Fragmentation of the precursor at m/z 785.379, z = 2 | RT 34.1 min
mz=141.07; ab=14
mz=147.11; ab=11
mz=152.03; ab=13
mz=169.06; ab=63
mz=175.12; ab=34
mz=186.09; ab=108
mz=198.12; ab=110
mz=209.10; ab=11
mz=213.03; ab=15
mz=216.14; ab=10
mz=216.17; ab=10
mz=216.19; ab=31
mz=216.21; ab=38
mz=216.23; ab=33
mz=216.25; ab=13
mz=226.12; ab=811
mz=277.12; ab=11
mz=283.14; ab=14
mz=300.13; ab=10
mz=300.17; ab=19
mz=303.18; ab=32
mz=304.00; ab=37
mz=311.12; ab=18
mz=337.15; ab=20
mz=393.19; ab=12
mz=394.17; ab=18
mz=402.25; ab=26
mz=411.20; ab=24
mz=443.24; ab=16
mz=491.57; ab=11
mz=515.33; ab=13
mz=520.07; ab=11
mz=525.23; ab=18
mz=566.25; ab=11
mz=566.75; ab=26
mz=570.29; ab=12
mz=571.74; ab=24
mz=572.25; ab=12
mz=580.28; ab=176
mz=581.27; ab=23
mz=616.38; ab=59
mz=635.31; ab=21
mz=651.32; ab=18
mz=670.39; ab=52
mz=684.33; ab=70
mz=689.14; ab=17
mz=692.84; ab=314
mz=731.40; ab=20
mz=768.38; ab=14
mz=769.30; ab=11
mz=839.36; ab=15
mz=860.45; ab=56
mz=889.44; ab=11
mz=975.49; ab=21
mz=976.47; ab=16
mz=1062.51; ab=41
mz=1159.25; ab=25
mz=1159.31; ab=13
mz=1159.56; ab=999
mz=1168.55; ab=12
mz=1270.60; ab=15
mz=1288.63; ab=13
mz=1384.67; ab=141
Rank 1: GQPQPSDEDTLVQR, probability 99%
Modified residues: none | Elemental formula: C64H104N20O26 | Cleavages seen: 12 of 13 | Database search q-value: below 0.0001 | Order taken from the database: G1-Q2
Identified fragments:
175.12 y1
303.18 y2
402.25 y3
515.33 y4
616.38 y5
731.40 y6
860.45 y7
975.49 y8
1062.51 y9
1159.56 y10
580.28 y10²⁺
1384.67 y12
692.84 y12²⁺
186.09 b2
283.14 b3
411.20 b4
839.36 b8
1270.60 y11-NH3
635.31 y11-H2O²⁺
684.33 y12-NH3²⁺
169.06 b2-NH3
393.19 b4-H2O
394.17 b4-NH3
198.12 internal-QP-CO
226.12 internal-QP
525.23 internal-PQPSD

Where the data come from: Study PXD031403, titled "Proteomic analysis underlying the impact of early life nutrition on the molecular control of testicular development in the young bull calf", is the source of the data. Origin (species): Bos taurus. Experimental condition: material: testes parenchyma. Enzymatic digestion was performed using trypsin. Recorded with HCD fragmentation (instrument: Q Exactive).